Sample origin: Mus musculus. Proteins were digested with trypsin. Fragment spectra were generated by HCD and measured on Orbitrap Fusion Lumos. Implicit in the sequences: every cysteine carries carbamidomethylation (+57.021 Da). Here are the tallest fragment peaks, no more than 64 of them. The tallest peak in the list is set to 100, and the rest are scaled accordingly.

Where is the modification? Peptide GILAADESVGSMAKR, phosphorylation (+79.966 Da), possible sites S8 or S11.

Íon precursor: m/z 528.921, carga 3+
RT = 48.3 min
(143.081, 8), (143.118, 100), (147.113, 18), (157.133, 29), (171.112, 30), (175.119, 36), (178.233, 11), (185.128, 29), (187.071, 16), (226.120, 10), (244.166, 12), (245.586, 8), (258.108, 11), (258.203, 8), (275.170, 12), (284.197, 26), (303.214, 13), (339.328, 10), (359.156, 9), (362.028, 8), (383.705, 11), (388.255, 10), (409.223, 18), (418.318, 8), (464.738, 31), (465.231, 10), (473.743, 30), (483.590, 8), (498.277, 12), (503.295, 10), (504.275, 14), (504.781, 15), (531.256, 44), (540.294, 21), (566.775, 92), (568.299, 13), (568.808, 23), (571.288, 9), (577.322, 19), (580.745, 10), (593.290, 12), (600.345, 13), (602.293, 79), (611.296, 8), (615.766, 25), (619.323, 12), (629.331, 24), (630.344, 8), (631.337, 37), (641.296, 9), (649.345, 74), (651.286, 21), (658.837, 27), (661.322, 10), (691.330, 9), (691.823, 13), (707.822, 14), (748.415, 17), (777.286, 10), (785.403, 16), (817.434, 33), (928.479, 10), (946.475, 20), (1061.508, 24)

The modified site is S8, giving GILAADES[+79.9663]VGSMAKR. Ion(s) y6 at 649.345 and y7 at 748.415: match for S8, no match for S11.

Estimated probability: 0.98
Peak labels:
a2: 143.118
y11-98(2+): 566.775
y12-98(2+): 602.293
y6: 649.345
y10-98(2+): 531.256
y6-18: 631.337
y1: 175.119
y8-98: 817.434
b2: 171.112
y9-98(2+): 473.743
internal LA-28: 157.133
internal LA: 185.128
y13-98(2+): 658.837
b3: 284.197
y11(2+): 615.766
y10-98: 1061.508
y12(2+): 651.286
y9-98: 946.475
y8-98(2+): 409.223
y7: 748.415
internal AD: 187.071
y13(2+): 707.822
y2: 303.214
internal AAD: 258.108
internal AA: 143.081